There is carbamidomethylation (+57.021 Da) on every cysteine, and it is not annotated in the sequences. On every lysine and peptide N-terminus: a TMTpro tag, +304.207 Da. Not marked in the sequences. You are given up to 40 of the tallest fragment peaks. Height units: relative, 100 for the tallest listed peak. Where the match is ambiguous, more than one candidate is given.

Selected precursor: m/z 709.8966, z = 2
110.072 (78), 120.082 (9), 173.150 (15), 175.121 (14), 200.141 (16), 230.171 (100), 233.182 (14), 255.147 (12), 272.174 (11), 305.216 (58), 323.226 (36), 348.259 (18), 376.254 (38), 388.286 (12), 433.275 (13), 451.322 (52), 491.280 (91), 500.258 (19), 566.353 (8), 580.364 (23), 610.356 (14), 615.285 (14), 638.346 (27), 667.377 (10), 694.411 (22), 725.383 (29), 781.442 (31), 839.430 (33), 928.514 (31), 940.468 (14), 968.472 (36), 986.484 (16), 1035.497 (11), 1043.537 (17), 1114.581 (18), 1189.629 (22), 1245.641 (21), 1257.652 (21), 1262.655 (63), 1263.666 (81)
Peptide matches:
1) ADFSNEK (prob. 99%)
Modifications: only the fixed ones | Chemical formula: C50[13C]14H101N11[15N]4O20 | Mass error: +6.2 ppm | Explained intensity: 45% | Backbone bonds with an ion: 6 of 6 | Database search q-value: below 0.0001 | Protein's organism: Mus musculus
Peak annotations: 120.082 [immonium F] | 305.216 [whole tag] | 348.259 [a1] | 376.254 [b1] | 451.322 [y1] | 491.280 [b2] | 580.364 [y2] | 610.356 [a3] | 638.346 [b3] | 694.411 [y3] | 725.383 [b4] | 781.442 [y4] | 839.430 [b5] | 928.514 [y5] | 968.472 [b6] | 1043.537 [y6]

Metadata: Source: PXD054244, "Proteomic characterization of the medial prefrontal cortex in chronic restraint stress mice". The sample was taken from Mus musculus. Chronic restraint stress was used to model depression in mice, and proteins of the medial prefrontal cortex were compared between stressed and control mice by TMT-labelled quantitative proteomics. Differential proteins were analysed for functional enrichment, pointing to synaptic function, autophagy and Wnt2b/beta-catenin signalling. Sample conditions: material: medial prefrontal cortex. Proteins were proteolysed with trypsin. These spectra were measured on Orbitrap Fusion Lumos.